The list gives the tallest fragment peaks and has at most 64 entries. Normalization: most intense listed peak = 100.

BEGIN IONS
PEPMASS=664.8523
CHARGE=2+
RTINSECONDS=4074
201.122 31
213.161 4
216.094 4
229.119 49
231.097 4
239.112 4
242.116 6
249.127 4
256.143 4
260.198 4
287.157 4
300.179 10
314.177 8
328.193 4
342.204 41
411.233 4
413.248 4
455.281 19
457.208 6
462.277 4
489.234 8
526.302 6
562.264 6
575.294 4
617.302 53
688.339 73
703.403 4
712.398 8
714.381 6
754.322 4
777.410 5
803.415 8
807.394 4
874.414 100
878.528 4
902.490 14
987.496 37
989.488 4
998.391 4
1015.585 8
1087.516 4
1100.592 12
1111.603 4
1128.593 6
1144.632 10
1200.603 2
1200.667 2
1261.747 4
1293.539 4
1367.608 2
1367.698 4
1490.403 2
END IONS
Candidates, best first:
- DLLLWAGAAQDR: 0.99
Modifications: none; Formula: C59H93N17O18; Error: +1.2 ppm; Cleavages seen: 6 of 11; Neutral mass: 1327.690 Da
Fragment matches:
874.41,y8
688.34,y7
617.30,y6
229.12,b2
342.20,b3
987.50,y9
201.12,a2
455.28,b4
1100.59,y10
489.23,y4
712.40,b6

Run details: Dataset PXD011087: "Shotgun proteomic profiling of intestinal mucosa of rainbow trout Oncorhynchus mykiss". This one is from Oncorhynchus mykiss. Sample conditions: material: posterior intestinal mucosa; treatment: Yersinia ruckeri biotype 1 (CSF007-82) bath exposure; time: 3 days post exposure; extract: FASP tryptic digest. The protein sample was treated with trypsin for digestion. The mass spectrometer used for acquisition was TripleTOF 5600.